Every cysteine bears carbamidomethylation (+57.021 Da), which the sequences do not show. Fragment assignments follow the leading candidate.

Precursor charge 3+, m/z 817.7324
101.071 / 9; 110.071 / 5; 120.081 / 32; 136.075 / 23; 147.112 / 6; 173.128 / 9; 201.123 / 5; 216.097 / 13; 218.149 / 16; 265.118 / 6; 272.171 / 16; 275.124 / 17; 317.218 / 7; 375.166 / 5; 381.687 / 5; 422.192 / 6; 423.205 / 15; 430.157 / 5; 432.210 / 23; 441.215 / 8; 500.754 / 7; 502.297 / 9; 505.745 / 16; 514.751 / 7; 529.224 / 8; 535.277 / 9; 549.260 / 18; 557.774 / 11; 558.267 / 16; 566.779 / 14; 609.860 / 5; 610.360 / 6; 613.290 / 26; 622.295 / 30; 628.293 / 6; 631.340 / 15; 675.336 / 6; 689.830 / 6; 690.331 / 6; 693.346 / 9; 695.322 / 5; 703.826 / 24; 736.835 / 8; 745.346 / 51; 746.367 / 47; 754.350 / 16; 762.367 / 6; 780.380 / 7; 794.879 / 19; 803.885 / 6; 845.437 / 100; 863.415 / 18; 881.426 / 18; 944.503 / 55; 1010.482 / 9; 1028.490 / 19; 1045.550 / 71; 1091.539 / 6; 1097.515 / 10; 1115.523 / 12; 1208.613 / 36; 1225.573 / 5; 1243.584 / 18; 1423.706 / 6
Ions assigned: immonium Q 101.07, immonium H 110.07, immonium F 120.08, immonium Y 136.08, y1 147.11, y2-NH3 201.12, SQ internal 216.10, y2 218.15, YT internal 265.12, b2 275.12, y3 317.22, b7-H2O 2+ 381.69, b3 422.19, DENA internal 430.16, b8-H2O 2+ 432.21, b8 2+ 441.22, y5 502.30, b9-H2O 2+ 505.75, b9 2+ 514.75, b4 535.28, b10-H2O 2+ 549.26, b10 2+ 558.27, b11-H2O 2+ 613.29, b11 2+ 622.30, y6 631.34, b6-H2O 675.34, b6 693.35, b12 2+ 703.83, b13-H2O 2+ 745.35, y7 746.37, b13 2+ 754.35, b7-H2O 762.37, b7 780.38, b14-H2O 2+ 794.88, b14 2+ 803.89, y8 845.44, b8-H2O 863.42, b8 881.43, y9 944.50, b9-H2O 1010.48, b9 1028.49, y10 1045.55, b10-H2O 1097.52, b10 1115.52, y11 1208.61, b11-H2O 1225.57, b11 1243.58, y13 1423.71
Plausible peptides:
  HHFLGTSTFSQYTVVDENAVAK, 0.99
PTMs: none
Calculated monoisotopic mass: 2450.1866 Da
Intensity explained: 87%
Bonds covered: 18 of 21
Protein: All-trans-retinol dehydrogenase [NAD(+)] ADH1B (ADH1B, P00325)
Species: Homo sapiens

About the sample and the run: Sampled organism(s): Homo sapiens. Recorded for this sample: clinical group: histologically normal; time: adult; material: liver; extract: basic reversed-phase peptide fractionation; method: basic reversed-phase fractionation, LTQ Orbitrap Velos; fraction: 16. The experiment used HCD for fragmentation.